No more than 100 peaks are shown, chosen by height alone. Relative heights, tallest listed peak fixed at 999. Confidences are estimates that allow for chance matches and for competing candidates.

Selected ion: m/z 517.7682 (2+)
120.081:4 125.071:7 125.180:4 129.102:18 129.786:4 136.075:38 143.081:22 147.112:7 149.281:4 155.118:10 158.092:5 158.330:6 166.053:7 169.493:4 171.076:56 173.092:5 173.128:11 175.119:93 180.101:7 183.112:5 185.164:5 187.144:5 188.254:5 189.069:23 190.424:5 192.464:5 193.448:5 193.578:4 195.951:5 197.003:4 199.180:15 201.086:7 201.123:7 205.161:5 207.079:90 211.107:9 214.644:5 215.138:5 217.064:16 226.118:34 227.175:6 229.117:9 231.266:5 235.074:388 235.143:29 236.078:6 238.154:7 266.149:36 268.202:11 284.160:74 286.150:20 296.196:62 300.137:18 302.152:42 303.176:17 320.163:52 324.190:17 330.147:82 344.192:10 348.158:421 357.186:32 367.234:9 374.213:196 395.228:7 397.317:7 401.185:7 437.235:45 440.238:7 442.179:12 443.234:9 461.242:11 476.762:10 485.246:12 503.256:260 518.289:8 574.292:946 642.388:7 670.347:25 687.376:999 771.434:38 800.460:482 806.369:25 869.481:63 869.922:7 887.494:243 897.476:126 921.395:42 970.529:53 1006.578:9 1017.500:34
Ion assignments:
ion	m/z
y1	175.119
y2	303.176
y3	374.213
y4	503.256
y5	574.292
y6	687.376
y6++	344.192
y7	800.460
y8	887.494
b2	235.074
b3	348.158
b4	461.242
y1-NH3	158.092
y2-NH3	286.150
y3-NH3	357.186
y4-H2O	485.246
y6-NH3	670.347
y8-H2O	869.481
b2-CH4SO	171.076
b2-H2O	217.064
b3-CH4SO	284.160
b3-H2O	330.147
b4-H2O	443.234
a2	207.079
a3	320.163
int AE-CO	173.092
int SL-CO	173.128
int SL-H2O	183.112
int LL-CO	199.180
int AE	201.086
int SL	201.123
int LL	227.175
b2 M+1	236.078
Ranked matches:
  M(ox)SLLAEAQR - near certain, 99%
Chemical formula: C42H75N13O15S | Precursor mass error: -0.8 ppm | Matched intensity: 83% | Bonds covered: 8 of 8 | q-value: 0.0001 | Order taken from the database: none

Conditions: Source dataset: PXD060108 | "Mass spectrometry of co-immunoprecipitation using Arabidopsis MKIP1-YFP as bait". The sample derives from Arabidopsis thaliana. Sample details: strain: Col-0; extract: anti-YFP co-immunoprecipitate. Digested with trypsin. The mass spectrometer used for acquisition was Q Exactive. Multiply charged fragments may be listed at their singly charged m/z, since the data were charge-deconvoluted.